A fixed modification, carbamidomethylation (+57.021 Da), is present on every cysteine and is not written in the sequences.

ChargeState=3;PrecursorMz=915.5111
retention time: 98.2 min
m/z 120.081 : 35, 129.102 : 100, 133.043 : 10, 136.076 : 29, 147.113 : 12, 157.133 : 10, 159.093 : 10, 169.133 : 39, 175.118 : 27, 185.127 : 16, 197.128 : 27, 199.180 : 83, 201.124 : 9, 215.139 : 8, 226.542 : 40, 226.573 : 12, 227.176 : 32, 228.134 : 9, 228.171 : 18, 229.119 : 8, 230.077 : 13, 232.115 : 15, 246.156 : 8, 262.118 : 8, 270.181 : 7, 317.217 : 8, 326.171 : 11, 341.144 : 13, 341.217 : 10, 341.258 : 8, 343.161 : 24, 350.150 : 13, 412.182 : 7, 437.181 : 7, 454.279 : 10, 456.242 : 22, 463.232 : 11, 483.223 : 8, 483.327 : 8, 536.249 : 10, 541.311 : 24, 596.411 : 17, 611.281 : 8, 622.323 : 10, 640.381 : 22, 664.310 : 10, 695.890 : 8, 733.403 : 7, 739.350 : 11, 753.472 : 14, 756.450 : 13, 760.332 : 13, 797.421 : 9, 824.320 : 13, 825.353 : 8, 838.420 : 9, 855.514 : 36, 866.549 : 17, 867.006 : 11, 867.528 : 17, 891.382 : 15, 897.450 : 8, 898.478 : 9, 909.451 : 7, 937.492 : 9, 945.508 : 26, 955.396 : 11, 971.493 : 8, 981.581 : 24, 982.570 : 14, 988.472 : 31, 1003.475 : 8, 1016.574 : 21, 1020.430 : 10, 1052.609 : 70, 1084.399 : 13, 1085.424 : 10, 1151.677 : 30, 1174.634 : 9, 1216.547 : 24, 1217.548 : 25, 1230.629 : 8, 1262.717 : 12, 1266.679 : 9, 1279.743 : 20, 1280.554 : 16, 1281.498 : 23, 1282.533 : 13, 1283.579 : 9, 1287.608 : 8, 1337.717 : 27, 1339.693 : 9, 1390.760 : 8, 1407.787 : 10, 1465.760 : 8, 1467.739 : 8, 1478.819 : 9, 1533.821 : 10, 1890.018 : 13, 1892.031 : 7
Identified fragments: y1-H2O 129.102, y10 1052.609, b8 855.514, y11 1151.677, b13 1337.717, y18^2 945.508, y9 981.581, y5 541.311, y6 640.381, y12 1279.743, b2 228.171, y8 866.549, b6 596.411, y7 753.472, y18 1890.018, int(PEN) 341.144, b7 756.450, y12-NH3 1262.717, y1 147.113, int(VPE) 326.171, y13 1407.787, y4 454.279, Imm-C(cam) 133.043, b15^2 797.421, y14 1478.819, b12 1266.679, y13-NH3^2 695.890, y13-NH3 1390.760, b3 341.258, int(PENAAQ) 611.281, y3 317.217, int(PENAA) 483.223, b5 483.327, b14 1465.760, b14^2 733.403, int(PENA) 412.182
Interpretation: VKIAAICVPENAAQQVADLLVSHGIK [99%]
Elemental formula: C121H206N34O36S; Monoisotopic mass: 2743.5055 Da; Mass error: +2.2 ppm; Matched intensity: 40%; Bonds covered: 19 of 25; Protein: Redox-sensing transcriptional repressor Rex (rex, H9UBT4); Residues: 152-177; Measured neutral mass: 2743.511 Da

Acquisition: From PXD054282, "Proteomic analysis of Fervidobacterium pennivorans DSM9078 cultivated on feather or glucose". Sample species: Fervidobacterium pennivorans DSM 9078. The proteins underwent trypsin digestion. Spectrometer: Orbitrap Exploris 480.